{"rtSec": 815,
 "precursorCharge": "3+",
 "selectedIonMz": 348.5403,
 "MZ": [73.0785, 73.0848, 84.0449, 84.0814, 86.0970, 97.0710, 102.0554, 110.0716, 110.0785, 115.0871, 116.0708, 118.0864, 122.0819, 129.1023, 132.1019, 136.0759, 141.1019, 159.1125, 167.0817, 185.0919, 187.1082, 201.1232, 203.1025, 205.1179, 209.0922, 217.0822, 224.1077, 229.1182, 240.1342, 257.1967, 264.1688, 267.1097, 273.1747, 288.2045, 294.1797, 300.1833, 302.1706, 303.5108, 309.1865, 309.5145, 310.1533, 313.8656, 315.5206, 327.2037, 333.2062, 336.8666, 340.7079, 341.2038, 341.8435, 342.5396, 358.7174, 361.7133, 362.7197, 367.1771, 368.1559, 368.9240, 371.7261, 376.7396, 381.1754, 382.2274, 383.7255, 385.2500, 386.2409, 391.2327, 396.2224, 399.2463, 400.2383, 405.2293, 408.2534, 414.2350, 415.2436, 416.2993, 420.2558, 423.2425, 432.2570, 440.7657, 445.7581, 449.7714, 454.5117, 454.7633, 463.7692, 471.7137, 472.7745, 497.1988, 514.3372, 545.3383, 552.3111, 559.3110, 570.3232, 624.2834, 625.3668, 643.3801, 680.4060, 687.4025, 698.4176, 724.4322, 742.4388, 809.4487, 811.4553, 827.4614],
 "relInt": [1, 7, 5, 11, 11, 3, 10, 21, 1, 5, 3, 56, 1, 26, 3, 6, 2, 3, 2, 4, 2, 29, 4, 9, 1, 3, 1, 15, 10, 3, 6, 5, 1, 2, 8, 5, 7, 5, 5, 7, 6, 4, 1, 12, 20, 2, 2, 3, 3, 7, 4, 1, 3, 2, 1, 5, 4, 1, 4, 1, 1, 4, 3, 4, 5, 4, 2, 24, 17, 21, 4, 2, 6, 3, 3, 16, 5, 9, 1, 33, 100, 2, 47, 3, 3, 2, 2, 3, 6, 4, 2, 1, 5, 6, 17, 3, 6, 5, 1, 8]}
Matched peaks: imm E-H2O = 84.0449 | imm K-NH3 = 84.0814 | imm E = 102.0554 | y1 = 118.0864 | internal-PS-H2O = 167.0817 | internal-PS = 185.0919 | y2-H2O = 187.1082 | a2 = 201.1232 | y2 = 205.1179 | b2 = 229.1182 | internal-KK = 257.1967 | y3 = 302.1706 | y8^3+ = 315.5206 | precursor-H2O^3+ = 342.5396 | b6-H2O^2+ = 362.7197 | b6^2+ = 371.7261 | internal-EKK = 386.2409 | y7-H2O^2+ = 399.2463 | y7^2+ = 408.2534 | b7^2+ = 420.2558 | b8-H2O^2+ = 454.7633 | b8^2+ = 463.7692 | y8^2+ = 472.7745 | internal-EKKK = 514.3372 | y5 = 559.3110 | y6 = 687.4025 | b6-H2O = 724.4322 | b6 = 742.4388
Shortlist:
* VEKKKEPSV	0.99
Mods: none
Calculated monoisotopic mass: 1042.6023 Da
Precursor mass error: -3.1 ppm
Bonds covered: 7 of 8
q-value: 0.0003
Protein match: Hepatoma-derived growth factor-related protein 2 (HDGFL2, Q7Z4V5)
Residues: 463-471
Taxon: Homo sapiens
Order not shown by the fragments: K5-E6

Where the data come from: Sample: Homo sapiens. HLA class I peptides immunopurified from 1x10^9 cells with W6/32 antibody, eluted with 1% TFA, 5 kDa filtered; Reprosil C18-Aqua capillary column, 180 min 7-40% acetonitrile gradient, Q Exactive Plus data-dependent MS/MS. Conditions of this sample: strain: HMy2.C1R transfected with HLA-B*40:02; material: B lymphoblastoid cells; extract: HLA class I-bound peptides (W6/32 immunoaffinity, acid elution). Measurement was carried out with no protease digestion. MS/MS fragmentation: HCD.